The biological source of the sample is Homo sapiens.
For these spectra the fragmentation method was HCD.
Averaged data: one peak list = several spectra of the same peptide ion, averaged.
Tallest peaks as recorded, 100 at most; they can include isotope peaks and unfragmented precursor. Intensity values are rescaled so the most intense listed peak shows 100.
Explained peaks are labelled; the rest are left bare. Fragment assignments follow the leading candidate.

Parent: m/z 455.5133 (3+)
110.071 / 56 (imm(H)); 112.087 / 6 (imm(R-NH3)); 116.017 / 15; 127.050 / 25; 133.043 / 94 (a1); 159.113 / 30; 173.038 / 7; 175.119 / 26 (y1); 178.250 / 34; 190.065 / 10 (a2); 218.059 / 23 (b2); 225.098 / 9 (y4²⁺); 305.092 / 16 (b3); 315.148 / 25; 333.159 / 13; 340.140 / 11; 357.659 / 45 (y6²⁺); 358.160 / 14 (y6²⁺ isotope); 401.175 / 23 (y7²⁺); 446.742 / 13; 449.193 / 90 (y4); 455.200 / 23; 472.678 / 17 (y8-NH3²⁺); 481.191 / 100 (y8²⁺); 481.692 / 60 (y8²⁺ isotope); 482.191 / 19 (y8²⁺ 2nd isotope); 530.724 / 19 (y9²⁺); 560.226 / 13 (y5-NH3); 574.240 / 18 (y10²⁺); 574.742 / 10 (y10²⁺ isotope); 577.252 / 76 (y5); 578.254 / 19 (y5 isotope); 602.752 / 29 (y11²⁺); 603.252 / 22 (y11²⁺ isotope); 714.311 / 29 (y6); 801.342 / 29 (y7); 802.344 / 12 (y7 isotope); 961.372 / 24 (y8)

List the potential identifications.
C[Carbamidomethyl]GSVC[Carbamidomethyl]SHQGC[Carbamidomethyl]GR
Confidence in the match: almost certain

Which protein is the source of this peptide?
Keratin-associated protein 4-11 (KRTAP4-11, Q9BYQ6), residues 6 to 17.

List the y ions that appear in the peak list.
y1, y4, y5, y6, y7, y8, y9, y10 and y11.